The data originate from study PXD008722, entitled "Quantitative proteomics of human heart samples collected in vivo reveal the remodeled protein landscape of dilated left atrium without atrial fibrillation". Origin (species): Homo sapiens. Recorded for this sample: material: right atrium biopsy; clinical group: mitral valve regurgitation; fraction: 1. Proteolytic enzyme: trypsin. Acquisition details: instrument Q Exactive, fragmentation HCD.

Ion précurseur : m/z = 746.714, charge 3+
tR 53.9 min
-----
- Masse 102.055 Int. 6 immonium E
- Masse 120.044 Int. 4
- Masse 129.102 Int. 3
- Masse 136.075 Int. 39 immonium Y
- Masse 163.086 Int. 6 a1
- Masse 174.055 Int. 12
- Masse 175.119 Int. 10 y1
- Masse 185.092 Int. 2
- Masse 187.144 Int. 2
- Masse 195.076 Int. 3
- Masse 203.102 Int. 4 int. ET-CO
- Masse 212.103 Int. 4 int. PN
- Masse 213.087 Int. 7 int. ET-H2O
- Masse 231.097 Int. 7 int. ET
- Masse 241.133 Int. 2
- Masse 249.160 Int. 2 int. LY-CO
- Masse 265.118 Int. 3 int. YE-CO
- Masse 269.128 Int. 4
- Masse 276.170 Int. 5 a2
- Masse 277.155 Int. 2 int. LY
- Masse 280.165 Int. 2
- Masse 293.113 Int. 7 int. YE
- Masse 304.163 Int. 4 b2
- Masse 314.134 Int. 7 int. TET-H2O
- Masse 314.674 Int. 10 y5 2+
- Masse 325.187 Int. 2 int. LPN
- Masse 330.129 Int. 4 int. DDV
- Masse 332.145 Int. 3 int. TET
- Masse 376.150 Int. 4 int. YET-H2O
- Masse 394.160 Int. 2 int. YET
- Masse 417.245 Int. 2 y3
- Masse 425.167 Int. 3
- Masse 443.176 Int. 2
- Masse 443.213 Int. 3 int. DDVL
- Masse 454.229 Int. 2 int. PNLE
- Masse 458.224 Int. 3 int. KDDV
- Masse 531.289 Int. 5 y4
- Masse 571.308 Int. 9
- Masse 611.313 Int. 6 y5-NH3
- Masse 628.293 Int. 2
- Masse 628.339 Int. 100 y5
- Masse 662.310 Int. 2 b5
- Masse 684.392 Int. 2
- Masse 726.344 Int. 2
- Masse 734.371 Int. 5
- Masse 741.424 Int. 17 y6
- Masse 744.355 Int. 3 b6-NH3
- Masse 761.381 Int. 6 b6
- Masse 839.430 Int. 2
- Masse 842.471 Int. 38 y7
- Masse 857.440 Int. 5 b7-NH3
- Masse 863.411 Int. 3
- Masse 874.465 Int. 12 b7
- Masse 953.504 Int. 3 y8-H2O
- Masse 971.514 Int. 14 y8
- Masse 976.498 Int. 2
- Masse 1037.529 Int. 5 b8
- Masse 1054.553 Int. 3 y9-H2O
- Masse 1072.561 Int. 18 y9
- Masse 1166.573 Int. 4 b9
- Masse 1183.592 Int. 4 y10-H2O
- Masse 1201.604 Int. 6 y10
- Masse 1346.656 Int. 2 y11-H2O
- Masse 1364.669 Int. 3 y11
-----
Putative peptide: W[+3.9949]LKDDVLYETETLPNLER (fairly high)
Modifications: oxidation to kynurenine on W1; Monoisotopic mass: 2237.1216 Da; From protein: Myomesin-2 (MYOM2, P54296); Location: 1163-1180; Taxon: Homo sapiens; Order not shown by the fragments: W1-L2, K3-D5, L16-E17